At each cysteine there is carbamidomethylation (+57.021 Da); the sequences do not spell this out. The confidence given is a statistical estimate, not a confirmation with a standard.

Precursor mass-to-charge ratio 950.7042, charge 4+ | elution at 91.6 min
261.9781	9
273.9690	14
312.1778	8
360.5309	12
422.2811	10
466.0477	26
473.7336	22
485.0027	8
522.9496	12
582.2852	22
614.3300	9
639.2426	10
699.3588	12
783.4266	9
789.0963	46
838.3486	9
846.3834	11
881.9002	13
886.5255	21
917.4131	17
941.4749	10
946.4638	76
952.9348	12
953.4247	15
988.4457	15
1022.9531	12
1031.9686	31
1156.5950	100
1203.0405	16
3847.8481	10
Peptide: N(+0.98)WHAEGAAPSRAEEPSAAAASPSTGPAAPIPTSPSTSGGR
Certainty: 75%
Also possible: something unlisted (confidence 25%)
What each peak is: 473.7336 y10 2+ | 614.3300 y13 2+ | 639.2426 b5 | 838.3486 b8 | 846.3834 b16 2+ | 881.9002 b17 2+ | 917.4131 b18 2+ | 946.4638 y10 | 952.9348 b19 2+ | 988.4457 b20 2+ | 1022.9531 b21-H2O 2+ | 1031.9686 b21 2+ | 1156.5950 y12 | 1203.0405 b25 2+

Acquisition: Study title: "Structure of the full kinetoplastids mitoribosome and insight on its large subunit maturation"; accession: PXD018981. The study covers Leishmania tarentolae and Trypanosoma cruzi cruzi. The digest was prepared with trypsin. MS instrument: Q Exactive.